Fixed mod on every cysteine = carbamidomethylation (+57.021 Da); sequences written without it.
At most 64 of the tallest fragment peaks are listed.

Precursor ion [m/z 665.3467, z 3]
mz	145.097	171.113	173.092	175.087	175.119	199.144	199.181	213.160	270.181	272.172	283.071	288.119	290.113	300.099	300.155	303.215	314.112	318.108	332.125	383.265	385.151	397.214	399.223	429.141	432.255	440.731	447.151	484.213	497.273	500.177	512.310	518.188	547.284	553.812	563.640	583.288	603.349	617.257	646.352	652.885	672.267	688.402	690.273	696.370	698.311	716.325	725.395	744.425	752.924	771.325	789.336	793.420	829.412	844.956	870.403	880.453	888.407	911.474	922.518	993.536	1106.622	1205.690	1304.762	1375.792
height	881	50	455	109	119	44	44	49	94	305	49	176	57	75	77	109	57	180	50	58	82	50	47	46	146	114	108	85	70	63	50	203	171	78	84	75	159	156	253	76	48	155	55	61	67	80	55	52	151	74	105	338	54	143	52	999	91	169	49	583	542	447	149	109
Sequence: TADW[+15.9949]EAVVLISFVDEKR
Confidence: 0.90
Theoretical neutral mass: 1993.0157 Da
Precursor mass error: +1.3 ppm
Bonds covered: 15 of 16
Source protein: 5'-3' exoribonuclease 1 (XRN1, P22147)
Neutral mass: 1993.018 Da
Fragment ions: 880.453 y7; 145.097 a2; 993.536 y8; 1106.622 y9; 173.092 b2; 1205.690 y10; 793.420 y6; 646.352 y5; 518.188 int ADW[+15.9949]E; 318.108 int DW[+15.9949]; 288.119 b3; 547.284 y4; 911.474 y15++; 603.349 y10++; 688.402 y12++; 752.924 y13++; 1304.762 y11; 432.255 y3; 844.956 y14-H2O++; 175.119 y1; 440.731 y7++; 303.215 y2; 1375.792 y12; 447.151 int DW[+15.9949]E; 789.336 b7; 270.181 int AVV; 888.407 b8; 553.812 y9++; 300.155 int EAV; 652.885 y11++; 771.325 b7-H2O; 497.273 y8++; 383.265 int AVVL; 314.112 int W[+15.9949]E-H2O; 290.113 int DW[+15.9949]-CO; 690.273 b6; 870.403 b8-H2O; 397.214 y6++; 171.113 int AV; 332.125 int W[+15.9949]E; 213.160 int VL; 672.267 b6-H2O; 399.223 int EAVV; 429.141 int DW[+15.9949]E-H2O; 199.144 int VV

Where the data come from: This one is from Saccharomyces cerevisiae. Digestion of the proteins employed trypsin. Acquired on Q Exactive with HCD.